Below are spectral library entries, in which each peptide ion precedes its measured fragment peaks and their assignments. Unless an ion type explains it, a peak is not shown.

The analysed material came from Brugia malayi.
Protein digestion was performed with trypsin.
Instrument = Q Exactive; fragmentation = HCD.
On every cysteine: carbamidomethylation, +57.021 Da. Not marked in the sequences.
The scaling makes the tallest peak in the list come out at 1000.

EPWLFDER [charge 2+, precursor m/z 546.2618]
120.081 (205) immonium F
158.092 (78) y(1)-NH3
159.091 (982) immonium W
175.119 (380) y(1)
199.107 (77) a(2)
209.092 (224) b(2)-H2O
227.102 (59) b(2)
245.076 (44) int. DE
272.175 (203) int. WL-CO
284.138 (45) int. PW
286.150 (61) y(2)-H2O
287.134 (77) y(2)-NH3
300.170 (63) int. WL
304.161 (1000) y(2)
395.170 (578) b(3)-H2O
419.187 (233) y(3)
508.254 (71) b(4)-H2O
566.255 (613) y(4)
679.339 (318) y(5)
865.417 (234) y(6)
Posterior probability: 99%